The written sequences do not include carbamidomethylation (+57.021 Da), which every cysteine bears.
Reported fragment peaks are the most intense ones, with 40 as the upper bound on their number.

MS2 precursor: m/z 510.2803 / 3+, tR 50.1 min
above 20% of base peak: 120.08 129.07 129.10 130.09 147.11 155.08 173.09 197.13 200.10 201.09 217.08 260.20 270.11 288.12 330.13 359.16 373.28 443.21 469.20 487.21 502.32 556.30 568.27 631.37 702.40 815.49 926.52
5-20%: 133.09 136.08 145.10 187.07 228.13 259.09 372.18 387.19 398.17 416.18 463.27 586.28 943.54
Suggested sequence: GAATN[Deamidated]AVQIAEELIK (prob. 98%)
Mods: deamidation on N5 | Molecular formula: C66H113N17O24 | Calculated mass: 1527.8144 Da | Error: +3.0 ppm | Share of listed intensity explained: 90% | Source protein: Aspartate-semialdehyde dehydrogenase (asd, A3DE16) | Protein positions: 314-328 | Organism: Acetivibrio thermocellus
Assignments: y1 at 147.11, y2 at 260.20, y3 at 373.28, y4 at 502.32, y5 at 631.37, y6 at 702.40, y7 at 815.49, y8 at 943.54, b2 at 129.07, b3 at 200.10, b5 at 416.18, b6 at 487.21, b7 at 586.28, y1-H2O at 129.10, y1-NH3 at 130.09, y8-NH3 at 926.52, y8-H2O^2 at 463.27, b5-H2O at 398.17, b6-H2O at 469.20, b7-H2O at 568.27, internal AT-CO at 145.10, internal AT-H2O at 155.08, internal AT at 173.09, internal N[Deamidated]A at 187.07, internal AE at 201.09, internal TN[Deamidated] at 217.08, internal VQ at 228.13, internal EE at 259.09, internal ATN[Deamidated]-H2O at 270.11, internal ATN[Deamidated] at 288.12, internal AEE at 330.13, internal AATN[Deamidated] at 359.16, internal EEL at 372.18, internal TN[Deamidated]AV at 387.19, internal IAEE at 443.21

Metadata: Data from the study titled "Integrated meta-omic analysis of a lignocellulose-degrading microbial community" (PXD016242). Recorded for this sample: organism: SEM1b microbial consortium (Ruminiclostridium thermocellum, Coprothermobacter proteolyticus, Methanothermobacter thermautotrophicus and others); material: cells from culture; medium: spruce cellulose medium; time: 13 h. The sample was digested using trypsin. Mass spectrometer: Q Exactive. Fragmentation method: HCD.